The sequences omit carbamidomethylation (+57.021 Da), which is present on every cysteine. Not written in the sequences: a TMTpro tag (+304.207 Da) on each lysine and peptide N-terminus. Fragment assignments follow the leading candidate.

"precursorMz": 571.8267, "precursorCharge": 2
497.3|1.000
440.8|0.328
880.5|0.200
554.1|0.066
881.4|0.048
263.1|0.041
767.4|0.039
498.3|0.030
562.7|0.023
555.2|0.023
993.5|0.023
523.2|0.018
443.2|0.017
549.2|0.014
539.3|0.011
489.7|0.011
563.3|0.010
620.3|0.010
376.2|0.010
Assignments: y2 = 263.1, y4 = 539.3, b5 = 880.5, b6 = 993.5, p-H2O^2+ = 562.7, b5 isotope = 881.4
Plausible peptides:
#1 AVEYLLM (prob. 90%)
Mods: only the fixed ones | Chemical formula: C47[13C]7H88N8[15N]2O14S | Theoretical neutral mass: 1141.6378 Da | Error: +0.9 ppm | Matched intensity: 18% | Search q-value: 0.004 | Measured neutral mass: 1141.639 Da | Specificity: one end was not made by the enzyme | Order not shown by the fragments: A1-E3, Y4-L5

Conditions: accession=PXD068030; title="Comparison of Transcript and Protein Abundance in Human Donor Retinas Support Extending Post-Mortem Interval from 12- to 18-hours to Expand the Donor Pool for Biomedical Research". The biological material was derived from Homo sapiens. The sample: material: retina (macular punch inferior to fovea); mixed in multiplex: post-mortem interval 12 h and 18 h, 7 donors; fraction: high pH fraction 25% acetonitrile. Cleavage enzyme: trypsin. The instrument was Orbitrap Eclipse, and the fragmentation method was CID. Fragment m/z values are accurate only to about 0.5.